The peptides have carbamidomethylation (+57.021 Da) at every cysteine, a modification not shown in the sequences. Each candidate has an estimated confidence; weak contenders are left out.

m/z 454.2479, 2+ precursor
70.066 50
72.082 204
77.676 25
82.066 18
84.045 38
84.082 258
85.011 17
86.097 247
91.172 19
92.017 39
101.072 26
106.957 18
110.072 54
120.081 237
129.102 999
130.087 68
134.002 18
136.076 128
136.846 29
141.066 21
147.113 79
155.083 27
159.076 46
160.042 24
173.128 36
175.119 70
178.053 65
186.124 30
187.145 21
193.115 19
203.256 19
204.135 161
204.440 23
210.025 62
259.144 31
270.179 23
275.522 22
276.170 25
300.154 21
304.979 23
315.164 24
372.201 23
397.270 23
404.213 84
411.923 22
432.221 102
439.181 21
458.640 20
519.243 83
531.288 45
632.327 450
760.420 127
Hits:
* FKLDAEGK 0.99
Modified residues: none
Chemical formula: C41H66N10O13
Monoisotopic mass: 906.4811 Da
Explained intensity: 68%
Bonds covered: 6 of 7
Protein match: S1/P1 Nuclease (Fjoh_2882, A5FFX0)
Cleavage: one end was not made by the enzyme
Residues whose order the peaks leave open: A5-E6
Labelled peaks: 84.045 is E-H2O immonium, 84.082 is K-NH3 immonium, 86.097 is L/I immonium, 120.081 is F immonium, 129.102 is y1-H2O, 130.087 is y1-NH3, 147.113 is y1, 186.124 is y2-H2O, 204.135 is y2, 259.144 is b2-NH3, 276.170 is b2, 300.154 is internal LDA, 315.164 is y3-H2O, 372.201 is y7-NH3^2+, 404.213 is y4, 519.243 is y5, 632.327 is y6, 760.420 is y7

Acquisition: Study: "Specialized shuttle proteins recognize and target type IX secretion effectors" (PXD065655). The sample was obtained from Flavobacterium johnsoniae. Recorded for this sample: strain: CJ1827 (streptomycin-resistant derivative of ATCC 17061); material: cell lysate; medium: Casitone Yeast Extract (CYE); extract: anti-GFP co-immunoprecipitation after DSSO cross-linking. Peptides were produced with trypsin as the protease. Tandem mass spectra were obtained on Q Exactive Plus. Processing: isotope clusters collapsed and converted to charge 1; other peaks left as measured.